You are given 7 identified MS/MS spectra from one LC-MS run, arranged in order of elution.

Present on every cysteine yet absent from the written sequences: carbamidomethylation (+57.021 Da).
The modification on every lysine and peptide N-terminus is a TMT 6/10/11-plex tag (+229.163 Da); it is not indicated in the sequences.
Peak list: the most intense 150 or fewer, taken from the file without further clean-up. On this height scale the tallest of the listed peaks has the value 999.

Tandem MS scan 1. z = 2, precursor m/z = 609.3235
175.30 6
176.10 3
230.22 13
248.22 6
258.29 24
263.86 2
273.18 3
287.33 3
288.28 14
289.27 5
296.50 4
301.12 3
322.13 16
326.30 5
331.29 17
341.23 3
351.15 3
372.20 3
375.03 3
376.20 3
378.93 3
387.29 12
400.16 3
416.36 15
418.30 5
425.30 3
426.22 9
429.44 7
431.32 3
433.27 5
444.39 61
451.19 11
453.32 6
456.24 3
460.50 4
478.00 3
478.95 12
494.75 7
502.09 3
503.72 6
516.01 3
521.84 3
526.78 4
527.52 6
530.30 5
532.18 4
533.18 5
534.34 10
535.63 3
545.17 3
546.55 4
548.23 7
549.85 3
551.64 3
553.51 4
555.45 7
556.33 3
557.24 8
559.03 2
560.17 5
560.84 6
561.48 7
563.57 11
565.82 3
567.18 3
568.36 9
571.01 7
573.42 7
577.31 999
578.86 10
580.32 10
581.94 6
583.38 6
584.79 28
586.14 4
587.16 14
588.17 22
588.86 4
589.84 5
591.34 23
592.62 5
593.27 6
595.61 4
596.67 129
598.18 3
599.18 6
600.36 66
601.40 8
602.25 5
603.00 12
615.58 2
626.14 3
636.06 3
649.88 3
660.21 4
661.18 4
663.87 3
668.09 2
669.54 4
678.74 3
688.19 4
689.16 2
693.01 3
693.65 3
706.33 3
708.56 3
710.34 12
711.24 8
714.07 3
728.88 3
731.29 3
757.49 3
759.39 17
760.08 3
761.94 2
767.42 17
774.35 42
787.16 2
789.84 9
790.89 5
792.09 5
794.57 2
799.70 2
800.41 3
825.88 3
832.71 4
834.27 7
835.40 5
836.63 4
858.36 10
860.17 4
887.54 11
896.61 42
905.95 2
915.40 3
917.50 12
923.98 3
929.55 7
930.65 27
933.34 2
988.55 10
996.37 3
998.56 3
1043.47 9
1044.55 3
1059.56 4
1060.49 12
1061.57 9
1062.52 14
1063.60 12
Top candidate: TIPPEEM[Oxidation]R
Chance of being right: 90%
Molecular formula: C49[13C]4H89N12[15N]O17S
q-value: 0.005
Protein: Nucleolar protein 58 (PAPYR_4660, A0ABQ8URK7)
Order not shown by the fragments: T1-I2, P3-E6, M7-R8
Interpreted peaks: b2 = 444.39; prec-H2O²⁺ = 600.36; y6 = 774.35; b6 = 896.61

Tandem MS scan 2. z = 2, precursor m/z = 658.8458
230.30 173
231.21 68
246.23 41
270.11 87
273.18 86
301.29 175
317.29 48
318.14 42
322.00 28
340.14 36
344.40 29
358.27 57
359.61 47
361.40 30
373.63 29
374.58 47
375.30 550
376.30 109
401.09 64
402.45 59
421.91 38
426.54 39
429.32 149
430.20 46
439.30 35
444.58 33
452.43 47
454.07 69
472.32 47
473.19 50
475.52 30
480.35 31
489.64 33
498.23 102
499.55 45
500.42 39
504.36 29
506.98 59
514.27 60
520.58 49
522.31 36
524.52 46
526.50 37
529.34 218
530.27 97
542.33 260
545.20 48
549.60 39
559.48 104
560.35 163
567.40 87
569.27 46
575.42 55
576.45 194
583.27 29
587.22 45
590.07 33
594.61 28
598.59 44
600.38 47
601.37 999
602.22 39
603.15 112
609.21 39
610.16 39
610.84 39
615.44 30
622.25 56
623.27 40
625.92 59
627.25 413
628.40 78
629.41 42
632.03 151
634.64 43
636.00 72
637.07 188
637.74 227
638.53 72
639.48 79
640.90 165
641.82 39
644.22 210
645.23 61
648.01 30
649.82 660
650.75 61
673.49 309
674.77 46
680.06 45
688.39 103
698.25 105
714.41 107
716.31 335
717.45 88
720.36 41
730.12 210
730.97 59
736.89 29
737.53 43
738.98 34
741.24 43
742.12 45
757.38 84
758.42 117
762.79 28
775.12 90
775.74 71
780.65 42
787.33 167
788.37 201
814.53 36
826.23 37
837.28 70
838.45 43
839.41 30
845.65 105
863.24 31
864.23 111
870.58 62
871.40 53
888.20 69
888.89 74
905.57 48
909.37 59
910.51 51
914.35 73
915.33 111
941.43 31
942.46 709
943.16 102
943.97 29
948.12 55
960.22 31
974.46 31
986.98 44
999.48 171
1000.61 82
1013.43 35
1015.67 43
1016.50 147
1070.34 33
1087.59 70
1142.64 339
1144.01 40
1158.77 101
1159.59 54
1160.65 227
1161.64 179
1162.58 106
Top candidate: AQLMGPDAER
Chance of being right: 99%
Molecular formula: C52[13C]4H94N15[15N]O18S
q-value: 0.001
Protein: F-box domain-containing protein (PAPYR_5939, A0ABQ8UGK3)
Order not shown by the fragments: P6-D7, A8-E9
Interpreted peaks: a1 = 273.18; b1 = 301.29; y3 = 375.30; y3+i = 376.30; b2 = 429.32; b2+i = 430.20; b3 = 542.33; y5-H2O = 569.27; y5 = 587.22; y6-NH3 = 627.25; y6-NH3+i = 628.40; y6 = 644.22; y6+i = 645.23; prec-H2O²⁺ = 649.82; b4 = 673.49; y7-H2O = 757.38; y7-NH3 = 758.42; y7 = 775.12; b7 = 942.46; y9-NH3 = 999.48; y9-NH3+i = 1000.61; y9 = 1016.50; b9 = 1142.64

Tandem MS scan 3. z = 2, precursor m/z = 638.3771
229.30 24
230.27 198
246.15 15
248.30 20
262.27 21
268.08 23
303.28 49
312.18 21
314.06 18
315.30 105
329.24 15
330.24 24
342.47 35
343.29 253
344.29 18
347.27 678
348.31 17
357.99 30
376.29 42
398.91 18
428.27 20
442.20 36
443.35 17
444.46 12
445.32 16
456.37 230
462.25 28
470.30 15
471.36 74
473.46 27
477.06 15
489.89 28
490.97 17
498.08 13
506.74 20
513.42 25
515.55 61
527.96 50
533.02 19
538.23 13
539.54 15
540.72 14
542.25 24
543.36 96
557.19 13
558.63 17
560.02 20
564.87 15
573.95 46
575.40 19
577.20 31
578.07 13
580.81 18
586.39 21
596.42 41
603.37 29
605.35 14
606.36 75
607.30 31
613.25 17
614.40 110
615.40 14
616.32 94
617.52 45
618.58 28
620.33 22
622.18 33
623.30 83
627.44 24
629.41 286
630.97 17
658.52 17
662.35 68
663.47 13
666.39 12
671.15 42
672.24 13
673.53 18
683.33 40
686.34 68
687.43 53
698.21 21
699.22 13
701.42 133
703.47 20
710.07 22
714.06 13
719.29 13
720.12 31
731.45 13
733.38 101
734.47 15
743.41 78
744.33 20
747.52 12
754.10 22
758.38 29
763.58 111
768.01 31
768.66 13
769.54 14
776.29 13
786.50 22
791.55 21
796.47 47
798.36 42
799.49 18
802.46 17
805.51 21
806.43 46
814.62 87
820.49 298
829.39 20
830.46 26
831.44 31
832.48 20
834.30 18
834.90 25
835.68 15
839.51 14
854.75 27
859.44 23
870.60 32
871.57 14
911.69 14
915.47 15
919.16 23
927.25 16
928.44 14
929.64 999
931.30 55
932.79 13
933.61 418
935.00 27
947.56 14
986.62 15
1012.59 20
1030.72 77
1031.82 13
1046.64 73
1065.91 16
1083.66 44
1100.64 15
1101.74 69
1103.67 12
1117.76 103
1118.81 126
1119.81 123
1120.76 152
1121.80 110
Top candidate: LLSASLDTAR
Chance of being right: 99%
Molecular formula: C52[13C]4H99N14[15N]O18
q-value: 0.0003
Protein: Adaptor protein complex 1/2 (AP-1/2) (PAPYR_2423, A0ABQ8UQC8)
Order not shown by the fragments: none
Interpreted peaks: a1 = 315.30; y3-NH3 = 330.24; b1 = 343.29; y3 = 347.27; b2 = 456.37; y4 = 462.25; a3 = 515.55; b3 = 543.36; a4 = 586.39; b4-H2O = 596.42; b4 = 614.40; b4+i = 615.40; prec-H2O²⁺ = 629.41; y6 = 662.35; y6+i = 663.47; b5 = 701.42; y7 = 733.38; y7+i = 734.47; b6-H2O = 796.47; b6 = 814.62; y8 = 820.49; b7 = 929.64; y9 = 933.61; b8-H2O = 1012.59; b8 = 1030.72; b8+i = 1031.82; b9-H2O = 1083.66; b9 = 1101.74

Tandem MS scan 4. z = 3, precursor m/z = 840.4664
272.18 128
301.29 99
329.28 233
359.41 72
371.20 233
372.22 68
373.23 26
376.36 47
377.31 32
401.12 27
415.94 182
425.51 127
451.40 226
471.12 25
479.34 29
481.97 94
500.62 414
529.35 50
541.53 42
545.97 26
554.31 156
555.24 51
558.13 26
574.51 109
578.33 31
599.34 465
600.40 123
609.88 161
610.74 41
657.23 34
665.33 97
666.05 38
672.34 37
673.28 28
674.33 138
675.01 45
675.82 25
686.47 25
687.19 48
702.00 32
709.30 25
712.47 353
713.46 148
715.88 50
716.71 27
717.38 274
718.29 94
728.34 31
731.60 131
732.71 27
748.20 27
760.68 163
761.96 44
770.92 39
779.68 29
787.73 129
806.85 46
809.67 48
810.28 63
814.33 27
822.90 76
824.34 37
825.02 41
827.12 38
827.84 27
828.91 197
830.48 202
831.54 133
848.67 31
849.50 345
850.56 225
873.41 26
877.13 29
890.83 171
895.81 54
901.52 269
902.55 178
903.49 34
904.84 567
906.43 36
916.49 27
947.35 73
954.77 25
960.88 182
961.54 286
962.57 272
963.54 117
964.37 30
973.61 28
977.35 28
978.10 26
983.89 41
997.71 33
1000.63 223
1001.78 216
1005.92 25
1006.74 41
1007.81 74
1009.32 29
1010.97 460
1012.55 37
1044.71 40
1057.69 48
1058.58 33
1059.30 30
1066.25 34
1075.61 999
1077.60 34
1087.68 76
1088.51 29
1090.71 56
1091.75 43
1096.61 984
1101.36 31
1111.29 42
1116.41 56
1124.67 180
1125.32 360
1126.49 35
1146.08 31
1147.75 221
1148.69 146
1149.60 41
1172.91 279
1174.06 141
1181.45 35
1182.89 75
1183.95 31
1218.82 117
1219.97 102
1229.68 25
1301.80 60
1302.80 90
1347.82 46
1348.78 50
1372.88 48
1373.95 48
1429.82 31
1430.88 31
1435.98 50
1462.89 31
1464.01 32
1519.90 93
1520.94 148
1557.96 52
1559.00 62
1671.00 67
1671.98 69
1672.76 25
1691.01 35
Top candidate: VPQYLAVGDEAGQLHLVEVPR
Chance of being right: 99%
Molecular formula: C111[13C]4H184N29[15N]O33
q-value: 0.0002
Protein: Dynein intermediate chain 2 (PAPYR_2224, A0ABQ8UPV8)
Order not shown by the fragments: P2-Q3, P20-R21
Interpreted peaks: y2 = 272.18; a1 = 301.29; b1 = 329.28; y3 = 371.20; y3+i = 372.22; b5²⁺ = 415.94; y7²⁺ = 425.51; b6²⁺ = 451.40; y8²⁺ = 481.97; b3 = 554.31; b3+i = 555.24; y10²⁺ = 574.51; y5 = 599.34; y5+i = 600.40; y11²⁺ = 609.88; y12-H2O²⁺ = 665.33; y12²⁺ = 674.33; y6 = 712.47; y6+i = 713.46; b4 = 717.38; b4+i = 718.29; y14²⁺ = 760.68; b5 = 830.48; y7 = 849.50; y7+i = 850.56; b6 = 901.52; b6+i = 902.55; b15²⁺ = 904.84; b16²⁺ = 960.88; y8 = 962.57; y8+i = 963.54; b7 = 1000.63; b17²⁺ = 1010.97; b8 = 1057.69; b8+i = 1058.58; y9 = 1090.71; y9+i = 1091.75; b19²⁺ = 1124.67; y10 = 1147.75; y10+i = 1148.69; y11 = 1218.82; y11+i = 1219.97; b10 = 1301.80; y12 = 1347.82; b11 = 1372.88; b11+i = 1373.95; b12 = 1429.82; b12+i = 1430.88; y14 = 1519.90; b13 = 1557.96; b13+i = 1559.00; b14 = 1671.00; b14+i = 1671.98

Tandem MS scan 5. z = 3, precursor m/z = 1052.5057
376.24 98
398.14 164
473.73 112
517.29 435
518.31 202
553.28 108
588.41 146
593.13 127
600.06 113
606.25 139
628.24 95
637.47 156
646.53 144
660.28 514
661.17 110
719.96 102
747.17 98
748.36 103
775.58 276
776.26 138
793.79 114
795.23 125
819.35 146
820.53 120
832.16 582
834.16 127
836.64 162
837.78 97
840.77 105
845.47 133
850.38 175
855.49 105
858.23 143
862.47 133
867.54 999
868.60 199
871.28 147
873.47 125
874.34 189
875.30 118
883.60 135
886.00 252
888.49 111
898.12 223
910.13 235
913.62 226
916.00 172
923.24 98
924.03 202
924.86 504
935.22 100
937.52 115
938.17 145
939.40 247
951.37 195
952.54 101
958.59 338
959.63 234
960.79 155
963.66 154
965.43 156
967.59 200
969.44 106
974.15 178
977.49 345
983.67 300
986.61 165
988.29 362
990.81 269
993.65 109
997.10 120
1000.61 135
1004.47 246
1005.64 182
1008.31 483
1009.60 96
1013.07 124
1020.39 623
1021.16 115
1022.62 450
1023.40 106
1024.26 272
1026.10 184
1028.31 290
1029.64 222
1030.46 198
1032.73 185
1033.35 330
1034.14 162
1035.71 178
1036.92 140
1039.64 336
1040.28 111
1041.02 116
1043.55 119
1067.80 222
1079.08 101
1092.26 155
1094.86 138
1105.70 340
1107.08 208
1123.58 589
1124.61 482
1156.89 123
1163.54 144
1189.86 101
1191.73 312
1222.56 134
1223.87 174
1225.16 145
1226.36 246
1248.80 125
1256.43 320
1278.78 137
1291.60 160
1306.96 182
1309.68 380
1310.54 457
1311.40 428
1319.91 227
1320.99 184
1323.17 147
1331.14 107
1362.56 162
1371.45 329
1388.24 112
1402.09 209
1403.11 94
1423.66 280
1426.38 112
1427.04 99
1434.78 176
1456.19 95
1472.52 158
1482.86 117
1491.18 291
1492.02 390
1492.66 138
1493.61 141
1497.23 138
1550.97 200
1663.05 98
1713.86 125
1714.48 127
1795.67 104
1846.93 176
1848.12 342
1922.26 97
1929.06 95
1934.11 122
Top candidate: QSGSAGPYGADVDDLAISVTCDTETQLR
Chance of being right: 99%
Molecular formula: C128[13C]4H212N35[15N]O51S
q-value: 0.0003
Protein: Maltase (PAPYR_2103, A0ABQ8UQU4)
Order not shown by the fragments: Q1-A5, G6-Y8, G9-A10, D11-D14, D22-T23, T25-L27
Interpreted peaks: y4 = 517.29; y4+i = 518.31; y5 = 646.53; b5 = 660.28; b5+i = 661.17; b14²⁺ = 775.58; b15²⁺ = 832.16; y7-NH3 = 845.47; y7 = 862.47; b16²⁺ = 867.54; b17²⁺ = 924.03; b18-H2O²⁺ = 958.59; b18²⁺ = 967.59; b8 = 977.49; y8-H2O = 1004.47; y8-H2O+i = 1005.64; b19-H2O²⁺ = 1008.31; y8 = 1022.62; y18²⁺ = 1026.10; b20²⁺ = 1067.80; b10 = 1105.70; y9 = 1123.58; y9+i = 1124.61; y10 = 1222.56; y23²⁺ = 1248.80; y11 = 1309.68; b13 or b26²⁺ = 1434.78; b27²⁺ = 1491.18; y13 = 1493.61; b17 = 1846.93; b18 = 1934.11

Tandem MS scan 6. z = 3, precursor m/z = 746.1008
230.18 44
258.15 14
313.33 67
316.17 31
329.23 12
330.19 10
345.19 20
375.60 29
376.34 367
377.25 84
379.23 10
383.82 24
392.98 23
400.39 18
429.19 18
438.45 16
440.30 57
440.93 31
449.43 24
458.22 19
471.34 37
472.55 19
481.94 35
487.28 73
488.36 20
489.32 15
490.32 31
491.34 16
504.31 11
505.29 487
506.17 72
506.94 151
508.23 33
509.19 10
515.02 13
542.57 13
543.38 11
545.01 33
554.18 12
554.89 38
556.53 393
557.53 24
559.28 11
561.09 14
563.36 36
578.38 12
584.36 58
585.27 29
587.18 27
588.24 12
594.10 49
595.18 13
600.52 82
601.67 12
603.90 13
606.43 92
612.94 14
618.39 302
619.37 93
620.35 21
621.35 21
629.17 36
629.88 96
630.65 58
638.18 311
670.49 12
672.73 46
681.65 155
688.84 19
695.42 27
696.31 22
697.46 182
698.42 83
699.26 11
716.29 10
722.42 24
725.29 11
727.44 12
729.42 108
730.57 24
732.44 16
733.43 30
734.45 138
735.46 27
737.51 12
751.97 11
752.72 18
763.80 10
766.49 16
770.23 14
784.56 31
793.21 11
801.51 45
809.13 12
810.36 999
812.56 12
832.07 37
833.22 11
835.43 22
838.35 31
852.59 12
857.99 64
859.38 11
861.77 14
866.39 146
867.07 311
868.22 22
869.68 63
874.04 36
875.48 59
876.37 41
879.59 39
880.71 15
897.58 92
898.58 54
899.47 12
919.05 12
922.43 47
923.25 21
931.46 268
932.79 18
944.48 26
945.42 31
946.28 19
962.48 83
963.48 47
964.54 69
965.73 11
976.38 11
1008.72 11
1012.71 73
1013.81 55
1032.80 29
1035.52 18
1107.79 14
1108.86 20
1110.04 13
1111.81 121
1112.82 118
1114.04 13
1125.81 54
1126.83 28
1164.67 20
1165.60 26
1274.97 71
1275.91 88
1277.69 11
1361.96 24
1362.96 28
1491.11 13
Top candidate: VAALISIDVYSQELEK
Chance of being right: 99%
Molecular formula: C96[13C]8H172N20[15N]2O31
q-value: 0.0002
Protein: V-type proton ATPase subunit H (PAPYR_4911, A0ABQ8UIR4)
Order not shown by the fragments: V1-A3, Q12-E13
Interpreted peaks: y1 = 376.34; y1+i = 377.25; b3 = 471.34; y2-H2O = 487.28; y2-H2O+i = 488.36; y2 = 505.29; y2+i = 506.17; b8²⁺ = 506.94; b9²⁺ = 556.53; b4 = 584.36; b4+i = 585.27; y3 = 618.39; y3+i = 619.37; b10²⁺ = 638.18; b11²⁺ = 681.65; b5 = 697.46; b5+i = 698.42; y4-H2O = 729.42; y4-H2O+i = 730.57; b6 = 784.56; b13²⁺ = 810.36; b14²⁺ = 866.39; y5 = 875.48; y5+i = 876.37; b7-H2O = 879.59; b7-H2O+i = 880.71; b7 = 897.58; b7+i = 898.58; b15²⁺ = 931.46; y6-H2O = 944.48; y6 = 962.48; y6+i = 963.48; b8 = 1012.71; b8+i = 1013.81; b9 = 1111.81

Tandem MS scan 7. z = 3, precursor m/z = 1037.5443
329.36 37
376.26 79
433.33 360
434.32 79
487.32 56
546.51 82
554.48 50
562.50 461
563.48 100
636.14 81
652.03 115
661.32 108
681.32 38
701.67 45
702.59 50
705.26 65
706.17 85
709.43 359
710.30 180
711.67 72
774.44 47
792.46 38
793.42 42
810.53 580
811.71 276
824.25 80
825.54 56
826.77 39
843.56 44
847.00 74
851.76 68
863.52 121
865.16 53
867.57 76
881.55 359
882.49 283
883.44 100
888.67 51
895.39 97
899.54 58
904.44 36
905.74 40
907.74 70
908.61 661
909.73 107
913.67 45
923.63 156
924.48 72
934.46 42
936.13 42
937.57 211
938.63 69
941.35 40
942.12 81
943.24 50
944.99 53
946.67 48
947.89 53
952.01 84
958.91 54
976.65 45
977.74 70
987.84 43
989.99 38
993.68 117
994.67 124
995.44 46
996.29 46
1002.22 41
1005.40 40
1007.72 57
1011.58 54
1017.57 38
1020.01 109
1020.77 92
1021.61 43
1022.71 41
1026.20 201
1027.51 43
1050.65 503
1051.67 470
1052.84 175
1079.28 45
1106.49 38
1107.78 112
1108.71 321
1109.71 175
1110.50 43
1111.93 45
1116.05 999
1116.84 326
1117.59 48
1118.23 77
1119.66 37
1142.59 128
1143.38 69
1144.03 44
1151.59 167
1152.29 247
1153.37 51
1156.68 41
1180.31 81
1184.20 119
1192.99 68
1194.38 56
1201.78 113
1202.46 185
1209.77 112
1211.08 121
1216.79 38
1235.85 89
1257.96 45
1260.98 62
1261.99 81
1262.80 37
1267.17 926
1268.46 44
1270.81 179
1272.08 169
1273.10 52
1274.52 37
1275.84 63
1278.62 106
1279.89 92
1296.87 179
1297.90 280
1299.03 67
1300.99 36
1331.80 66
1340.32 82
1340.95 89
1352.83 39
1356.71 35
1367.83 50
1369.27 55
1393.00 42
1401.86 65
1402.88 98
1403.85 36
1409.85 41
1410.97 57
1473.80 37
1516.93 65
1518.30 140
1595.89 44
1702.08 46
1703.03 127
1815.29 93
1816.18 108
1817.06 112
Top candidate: VTSGSYLIGYMDGQLSTNLATFEGK
Chance of being right: 99%
Molecular formula: C133[13C]8H222N30[15N]2O44S
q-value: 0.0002
Protein: Ectonucleoside triphosphate diphosphohydrolase 3 (PAPYR_10223, A0ABQ8U6D5)
Order not shown by the fragments: T2-S3, G4-S5, Y6-L7, G13-Q14
Interpreted peaks: b1 = 329.36; y1 = 376.26; y2 = 433.33; y2+i = 434.32; y3 = 562.50; y3+i = 563.48; b10²⁺ = 636.14; b5 = 661.32; y4 = 709.43; y4+i = 710.30; y5-H2O = 792.46; y5 = 810.53; y5+i = 811.71; y6-H2O = 863.52; y6 = 881.55; b7 = 937.57; b7+i = 938.63; y7-H2O = 976.65; y7 = 994.67; b8 = 1050.65; b9 = 1107.78; y8 = 1108.71; y8+i = 1109.71; b19²⁺ = 1116.05; b21²⁺ = 1201.78; y9 = 1209.77; b10 = 1270.81; y10 = 1296.87; y22²⁺ = 1297.90; b11 = 1401.86; y11 = 1409.85; b12 = 1516.93

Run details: Source species: Paratrimastix pyriformis. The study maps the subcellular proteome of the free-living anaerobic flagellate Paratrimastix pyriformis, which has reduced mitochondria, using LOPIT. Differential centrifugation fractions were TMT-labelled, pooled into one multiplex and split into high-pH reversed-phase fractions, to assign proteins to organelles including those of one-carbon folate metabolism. Conditions of this sample: material: cells; tmt channels: differential centrifugation subcellular fractions (LOPIT). Peptides were generated by digestion with trypsin. Which instrument and fragmentation? Orbitrap Fusion and CID. Expect fragment mass errors of up to 0.5 m/z.